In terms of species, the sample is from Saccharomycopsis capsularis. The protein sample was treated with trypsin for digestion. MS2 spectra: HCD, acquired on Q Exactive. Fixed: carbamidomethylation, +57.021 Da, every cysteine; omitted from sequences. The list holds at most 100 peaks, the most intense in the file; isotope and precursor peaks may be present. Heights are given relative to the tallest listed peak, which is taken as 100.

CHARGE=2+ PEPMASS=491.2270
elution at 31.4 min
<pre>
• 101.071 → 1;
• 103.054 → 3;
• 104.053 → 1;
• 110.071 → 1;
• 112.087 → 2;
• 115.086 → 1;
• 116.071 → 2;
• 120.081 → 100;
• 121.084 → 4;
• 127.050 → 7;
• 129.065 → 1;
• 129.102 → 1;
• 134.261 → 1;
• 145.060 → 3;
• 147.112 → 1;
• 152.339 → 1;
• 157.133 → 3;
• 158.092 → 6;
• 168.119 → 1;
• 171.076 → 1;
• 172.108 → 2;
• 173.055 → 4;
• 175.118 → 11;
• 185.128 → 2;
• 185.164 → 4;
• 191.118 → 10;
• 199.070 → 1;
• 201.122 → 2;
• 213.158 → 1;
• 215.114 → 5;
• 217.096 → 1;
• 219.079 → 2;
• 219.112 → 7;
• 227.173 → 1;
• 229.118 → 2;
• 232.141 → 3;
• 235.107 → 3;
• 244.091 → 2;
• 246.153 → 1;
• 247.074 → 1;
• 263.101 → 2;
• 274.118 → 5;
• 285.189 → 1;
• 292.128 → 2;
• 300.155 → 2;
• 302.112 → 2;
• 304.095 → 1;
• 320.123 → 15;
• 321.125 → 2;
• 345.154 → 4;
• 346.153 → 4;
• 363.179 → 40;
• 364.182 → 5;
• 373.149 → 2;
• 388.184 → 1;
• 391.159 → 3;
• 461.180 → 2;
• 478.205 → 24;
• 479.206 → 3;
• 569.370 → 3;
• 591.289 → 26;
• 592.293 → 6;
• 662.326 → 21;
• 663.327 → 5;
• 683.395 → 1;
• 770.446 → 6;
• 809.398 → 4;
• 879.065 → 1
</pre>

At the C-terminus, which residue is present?
It is arginine (R).

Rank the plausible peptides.
GDFAIDMGR (99%)

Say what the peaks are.
104.053 immonium M | 112.087 immonium R-NH3 | 120.081 immonium F | 121.084 immonium F iso1 | 145.060 a2 | 157.133 internal-AI-CO | 158.092 y1-NH3 | 173.055 b2 | 175.118 y1 | 185.128 internal-AI | 191.118 internal-FA-CO | 201.122 internal-ID-CO | 215.114 y2-NH3 | 219.079 internal-DM-CO | 219.112 internal-FA | 229.118 internal-ID | 232.141 y2 | 235.107 internal-DF-CO | 247.074 internal-DM | 263.101 internal-DF | 292.128 a3 | 300.155 internal-AID | 302.112 b3-H2O | 304.095 internal-DMG | 320.123 b3 | 321.125 b3 iso1 | 363.179 y3 | 364.182 y3 iso1 | 373.149 b4-H2O | 391.159 b4 | 461.180 y4-NH3 | 478.205 y4 | 479.206 y4 iso1 | 591.289 y5 | 592.293 y5 iso1 | 662.326 y6 | 663.327 y6 iso1 | 809.398 y7